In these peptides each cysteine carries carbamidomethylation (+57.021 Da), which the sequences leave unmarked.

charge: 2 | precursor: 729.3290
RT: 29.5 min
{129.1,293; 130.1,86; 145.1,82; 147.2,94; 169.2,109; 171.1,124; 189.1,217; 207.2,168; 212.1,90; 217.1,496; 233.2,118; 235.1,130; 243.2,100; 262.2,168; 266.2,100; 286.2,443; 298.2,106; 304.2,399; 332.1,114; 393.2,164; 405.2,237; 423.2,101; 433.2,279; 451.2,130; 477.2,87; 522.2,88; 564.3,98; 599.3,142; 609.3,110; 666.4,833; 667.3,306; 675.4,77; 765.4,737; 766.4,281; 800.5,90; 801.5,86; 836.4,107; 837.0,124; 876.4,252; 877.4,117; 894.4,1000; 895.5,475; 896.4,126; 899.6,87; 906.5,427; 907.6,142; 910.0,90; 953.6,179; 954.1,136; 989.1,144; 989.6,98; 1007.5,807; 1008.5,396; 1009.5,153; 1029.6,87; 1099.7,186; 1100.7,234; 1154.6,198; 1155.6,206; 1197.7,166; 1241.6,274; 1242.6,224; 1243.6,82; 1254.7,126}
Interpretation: TDSFLEVGSEMDK (confidence 0.99)
Modified residues: none
Molecular formula: C61H96N14O25S
Intensity explained: 64%
Bond coverage: 11 of 12
Protein match: Chemotaxis protein (Nmar_0445, A9A5E2)
Organism: Nitrosopumilus maritimus
Measured neutral mass: 1456.643 Da
Stretches of unproven order: T1-D2
Peak assignments:
{129.1,293 [y1-H2O+]; 130.1,86 [?]; 145.1,82 [?]; 147.2,94 [y1+]; 169.2,109 [?]; 171.1,124 [?]; 189.1,217 [a2+]; 207.2,168 [?]; 212.1,90 [?]; 217.1,496 [b2+]; 233.2,118 [?]; 235.1,130 [?]; 243.2,100 [?]; 262.2,168 [y2+]; 266.2,100 [?]; 286.2,443 [b3-H2O+]; 298.2,106 [?]; 304.2,399 [b3+]; 332.1,114 [?]; 393.2,164 [y3+]; 405.2,237 [?]; 423.2,101 [a4+]; 433.2,279 [b4-H2O+]; 451.2,130 [b4+]; 477.2,87 [?]; 522.2,88 [y4+]; 564.3,98 [b5+]; 599.3,142 [?]; 609.3,110 [y5+]; 666.4,833 [y6+]; 667.3,306 [y6+ iso1]; 675.4,77 [b6-H2O+]; 765.4,737 [y7+]; 766.4,281 [y7+ iso1]; 800.5,90 [?]; 801.5,86 [?]; 836.4,107 [?]; 837.0,124 [?]; 876.4,252 [y8-H2O+]; 877.4,117 [?]; 894.4,1000 [y8+]; 895.5,475 [y8+ iso1]; 896.4,126 [?]; 899.6,87 [?]; 906.5,427 [?]; 907.6,142 [?]; 910.0,90 [?]; 953.6,179 [?]; 954.1,136 [?]; 989.1,144 [?]; 989.6,98 [?]; 1007.5,807 [y9+]; 1008.5,396 [y9+ iso1]; 1009.5,153 [?]; 1029.6,87 [?]; 1099.7,186 [?]; 1100.7,234 [?]; 1154.6,198 [y10+]; 1155.6,206 [?]; 1197.7,166 [?]; 1241.6,274 [y11+]; 1242.6,224 [y11+ iso1]; 1243.6,82 [?]; 1254.7,126 [?]}

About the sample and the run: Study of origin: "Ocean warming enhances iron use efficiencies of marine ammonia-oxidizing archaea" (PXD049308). The sample derives from Nitrosopumilus maritimus SCM1. Sample details: strain: SCM1; material: whole cells; medium: trace metal clean medium with 1 mM ammonia. The digest was prepared with trypsin. Mass spectrometer: Orbitrap Fusion. Fragment m/z values are accurate only to about 0.5.